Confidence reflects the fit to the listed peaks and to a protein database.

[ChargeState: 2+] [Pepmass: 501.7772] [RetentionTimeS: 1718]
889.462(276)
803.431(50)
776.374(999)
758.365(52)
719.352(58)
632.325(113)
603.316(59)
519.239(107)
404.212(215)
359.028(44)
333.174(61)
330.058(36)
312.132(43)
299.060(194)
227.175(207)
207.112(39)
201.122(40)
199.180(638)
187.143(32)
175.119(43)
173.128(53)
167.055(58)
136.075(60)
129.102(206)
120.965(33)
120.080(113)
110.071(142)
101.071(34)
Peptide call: ILGSIDAGEK [confident]
Molecular formula: C43H75N11O16 | Cleavages seen: 7 of 9 | Protein: SH3b domain-containing protein (VC_2443, Q9KPC9) | Protein positions: 42-51 | Measured neutral mass: 1001.540 Da | Order not shown by the fragments: G8-K10
Peak annotations: 776.374: y8, 199.180: a2, 889.462: y9, 404.212: y4, 227.175: b2, 129.102: y1-18, 632.325: y6, 519.239: y5, 333.174: y3, 719.352: y7, 173.128: int SI-28, 758.365: y8-18, 201.122: int SI

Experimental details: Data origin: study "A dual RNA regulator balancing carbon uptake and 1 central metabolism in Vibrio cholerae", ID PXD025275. Sample organism: Vibrio cholerae O1 biovar El Tor str. N16961. Sample conditions: material: cell lysate immunoprecipitate; genotype: wild type with SPA-tagged vcdP over-expression plasmid; treatment: anti-FLAG pull-down; medium: LB; time: mid-log phase. Digest: trypsin. Spectra from Q Exactive Plus, fragmentation method HCD.